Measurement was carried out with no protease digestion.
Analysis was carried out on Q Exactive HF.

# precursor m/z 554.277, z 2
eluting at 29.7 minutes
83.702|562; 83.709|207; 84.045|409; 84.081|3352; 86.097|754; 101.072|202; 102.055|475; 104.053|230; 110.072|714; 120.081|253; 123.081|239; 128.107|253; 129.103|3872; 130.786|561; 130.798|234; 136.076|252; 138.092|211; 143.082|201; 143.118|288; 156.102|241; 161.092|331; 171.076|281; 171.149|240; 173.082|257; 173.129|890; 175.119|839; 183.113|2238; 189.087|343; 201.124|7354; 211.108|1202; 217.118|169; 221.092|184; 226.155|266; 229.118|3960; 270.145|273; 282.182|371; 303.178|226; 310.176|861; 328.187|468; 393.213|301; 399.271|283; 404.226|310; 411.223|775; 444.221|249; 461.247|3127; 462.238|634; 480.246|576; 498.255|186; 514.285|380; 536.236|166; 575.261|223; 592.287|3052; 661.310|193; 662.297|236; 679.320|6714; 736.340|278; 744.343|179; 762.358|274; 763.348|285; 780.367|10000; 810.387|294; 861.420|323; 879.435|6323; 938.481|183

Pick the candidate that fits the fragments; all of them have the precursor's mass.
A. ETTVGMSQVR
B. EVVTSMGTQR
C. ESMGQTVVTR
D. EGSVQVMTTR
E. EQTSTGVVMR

B
A count of matched b and y ions gives 1 for A, 10 for B, 1 for C, 2 for D and 1 for E.

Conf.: high, 99%
Peak labels: 175.119 y1+, 303.178 y2+, 404.226 y3+, 461.247 y4+, 592.287 y5+, 679.320 y6+, 780.367 y7+, 879.435 y8+, 229.118 b2+, 328.187 b3+, 444.221 y4-NH3+, 575.261 y5-NH3+, 661.310 y6-H2O+, 662.297 y6-NH3+, 762.358 y7-H2O+, 763.348 y7-NH3+, 861.420 y8-H2O+, 211.108 b2-H2O+, 310.176 b3-H2O+, 411.223 b4-H2O+, 498.255 b5-H2O+, 102.055 a1+, 201.124 a2+, 161.092 internal TS-CO, 171.076 internal TS-H2O, 189.087 internal TS, 84.045 Imm-E-H2O, 101.072 Imm-Q, 104.053 Imm-M